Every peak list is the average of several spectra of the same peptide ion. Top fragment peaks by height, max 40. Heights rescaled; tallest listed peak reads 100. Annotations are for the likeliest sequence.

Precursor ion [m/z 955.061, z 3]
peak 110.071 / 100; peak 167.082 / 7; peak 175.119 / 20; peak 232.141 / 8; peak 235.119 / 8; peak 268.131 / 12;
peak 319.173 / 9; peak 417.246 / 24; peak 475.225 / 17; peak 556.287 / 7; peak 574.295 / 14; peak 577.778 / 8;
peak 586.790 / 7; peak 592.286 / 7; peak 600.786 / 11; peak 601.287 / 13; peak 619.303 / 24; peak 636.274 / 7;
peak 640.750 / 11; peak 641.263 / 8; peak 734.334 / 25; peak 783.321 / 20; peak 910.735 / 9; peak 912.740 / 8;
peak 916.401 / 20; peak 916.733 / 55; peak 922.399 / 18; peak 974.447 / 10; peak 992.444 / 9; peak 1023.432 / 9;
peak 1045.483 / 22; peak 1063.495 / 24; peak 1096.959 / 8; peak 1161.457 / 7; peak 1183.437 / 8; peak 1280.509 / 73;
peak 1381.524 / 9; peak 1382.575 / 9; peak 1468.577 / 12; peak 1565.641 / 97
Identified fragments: imm(H) 110.071, y1 175.119, b1 232.141, internal HP 235.119, b2 319.173, y3 417.246, b4-H3PO4 475.225, b5-H3PO4 574.295, b11-H3PO4^2+ 600.786, y5-H2O 601.287, y5 619.303, y11^2+ 640.750, y11^2+ isotope 641.263, y6 734.334, y14^2+ 783.321, prec-H3PO4^3+ 922.399, b9-H3PO4 992.444, y9 1023.432, b10-H3PO4 1063.495, b10 1161.457, y10 1183.437, y11 1280.509, y12 1381.524, y13 1468.577, y14 1565.641
Ranked matches:
1) (+144.10)-SSSS(+79.97)VTTSEAHPSTPC(+57.02)SSDDSDLER | 0.25
2) (+144.10)-SSS(+79.97)SVTTSEAHPSTPC(+57.02)SSDDSDLER | 0.25
3) (+144.10)-SSSSVT(+79.97)TSEAHPSTPC(+57.02)SSDDSDLER | 0.15
4) (+144.10)-SSSSVTTS(+79.97)EAHPSTPC(+57.02)SSDDSDLER | 0.15
Organism: Mus musculus

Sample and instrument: Taxonomy: Mus musculus. Fragmentation was carried out by HCD.